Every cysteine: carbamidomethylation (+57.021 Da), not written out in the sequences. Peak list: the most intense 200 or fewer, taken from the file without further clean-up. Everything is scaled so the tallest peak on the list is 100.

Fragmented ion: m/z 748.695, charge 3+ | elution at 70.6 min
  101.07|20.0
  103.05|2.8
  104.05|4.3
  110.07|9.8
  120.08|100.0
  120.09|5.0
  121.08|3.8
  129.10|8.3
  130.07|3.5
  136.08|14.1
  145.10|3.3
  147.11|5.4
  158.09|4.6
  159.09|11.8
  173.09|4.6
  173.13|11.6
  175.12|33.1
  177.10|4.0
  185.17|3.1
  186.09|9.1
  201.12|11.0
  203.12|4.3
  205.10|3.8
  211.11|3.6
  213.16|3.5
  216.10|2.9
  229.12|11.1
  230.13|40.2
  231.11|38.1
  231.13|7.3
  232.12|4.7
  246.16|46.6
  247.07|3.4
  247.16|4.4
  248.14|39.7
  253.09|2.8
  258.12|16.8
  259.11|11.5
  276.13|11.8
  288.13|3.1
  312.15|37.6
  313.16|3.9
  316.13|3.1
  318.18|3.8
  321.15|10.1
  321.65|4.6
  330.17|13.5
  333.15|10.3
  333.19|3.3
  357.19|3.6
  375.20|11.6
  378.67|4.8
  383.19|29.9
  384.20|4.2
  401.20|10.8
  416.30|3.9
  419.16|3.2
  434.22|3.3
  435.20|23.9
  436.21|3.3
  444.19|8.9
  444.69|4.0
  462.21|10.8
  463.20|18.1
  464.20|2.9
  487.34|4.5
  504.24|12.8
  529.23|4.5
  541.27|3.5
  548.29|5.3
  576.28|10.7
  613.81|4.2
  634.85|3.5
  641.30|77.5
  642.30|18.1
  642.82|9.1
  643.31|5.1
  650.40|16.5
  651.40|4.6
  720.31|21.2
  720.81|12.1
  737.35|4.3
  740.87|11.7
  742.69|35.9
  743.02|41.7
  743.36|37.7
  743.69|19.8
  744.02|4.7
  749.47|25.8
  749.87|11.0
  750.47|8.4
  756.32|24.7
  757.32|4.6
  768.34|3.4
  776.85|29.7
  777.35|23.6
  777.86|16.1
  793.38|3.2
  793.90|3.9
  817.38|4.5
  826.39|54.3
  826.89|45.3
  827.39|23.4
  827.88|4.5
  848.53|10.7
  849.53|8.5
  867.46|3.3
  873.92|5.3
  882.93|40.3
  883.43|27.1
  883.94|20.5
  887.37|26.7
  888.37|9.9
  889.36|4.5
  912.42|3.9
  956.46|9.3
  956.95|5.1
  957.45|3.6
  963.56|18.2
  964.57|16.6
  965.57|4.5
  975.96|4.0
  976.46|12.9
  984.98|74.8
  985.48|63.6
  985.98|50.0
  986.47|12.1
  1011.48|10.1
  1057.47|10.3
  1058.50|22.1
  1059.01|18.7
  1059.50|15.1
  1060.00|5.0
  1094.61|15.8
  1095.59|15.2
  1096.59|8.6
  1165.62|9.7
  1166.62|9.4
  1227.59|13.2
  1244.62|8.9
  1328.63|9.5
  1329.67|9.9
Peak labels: -
Proposed sequence: no reliable match

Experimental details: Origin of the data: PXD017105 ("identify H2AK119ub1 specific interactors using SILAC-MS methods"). Biological source: Homo sapiens. Sample details: strain: HEK293T; material: nuclear extract pull-down; extract: mononucleosome pull-down, in-gel digest; bait: H2AK119ub1 mononucleosome and unmodified H2A mononucleosome mixed. The proteins were cleaved with trypsin. Acquisition: HCD on Q Exactive.